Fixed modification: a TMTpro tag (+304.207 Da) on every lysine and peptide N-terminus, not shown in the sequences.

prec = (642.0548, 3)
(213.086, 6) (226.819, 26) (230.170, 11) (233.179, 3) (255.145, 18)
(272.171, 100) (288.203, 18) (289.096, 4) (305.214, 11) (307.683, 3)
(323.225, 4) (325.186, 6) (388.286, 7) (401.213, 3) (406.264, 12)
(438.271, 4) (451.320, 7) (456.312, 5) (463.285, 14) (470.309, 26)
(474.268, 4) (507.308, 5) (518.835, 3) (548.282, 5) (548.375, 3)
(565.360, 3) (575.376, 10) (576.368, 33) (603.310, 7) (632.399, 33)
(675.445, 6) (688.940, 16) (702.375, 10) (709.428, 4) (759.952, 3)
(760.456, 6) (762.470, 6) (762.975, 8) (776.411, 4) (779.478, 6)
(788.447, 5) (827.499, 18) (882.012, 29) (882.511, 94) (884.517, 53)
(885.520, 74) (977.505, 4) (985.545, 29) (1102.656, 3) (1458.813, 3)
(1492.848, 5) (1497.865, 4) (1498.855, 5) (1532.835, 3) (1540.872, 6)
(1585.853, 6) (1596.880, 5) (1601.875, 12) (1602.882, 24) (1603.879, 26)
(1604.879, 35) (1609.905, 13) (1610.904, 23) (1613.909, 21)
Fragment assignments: 272.171 y2, 401.213 y3, 548.282 y4, 985.545 y8, 709.428 y9++, 759.952 y10++, 406.264 b1, 507.308 b2, 470.309 b3++, 518.835 b4++, 575.376 b5++, 632.399 b6++, 688.940 b7++, 762.470 b8++, 255.145 y2-NH3, 325.186 int PLN, 438.271 int PLNI, 305.214 whole tag, 760.456 y10++ isotope, 762.975 b8++ isotope
Likeliest peptide: TTKPLNIFEPR
Reliability: very high
Runners-up: none close
Mods: only the fixed ones
Mass error: -0.7 ppm
Explained intensity: 32%
Measured neutral mass: 1923.143 Da
Stretches of unproven order: P10-R11

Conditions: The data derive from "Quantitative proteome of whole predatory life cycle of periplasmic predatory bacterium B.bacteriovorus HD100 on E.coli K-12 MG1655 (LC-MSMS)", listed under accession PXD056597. The sample comes from Bdellovibrio bacteriovorus HD100. Enzyme used for proteolysis: trypsin. MS used: Orbitrap Fusion Lumos.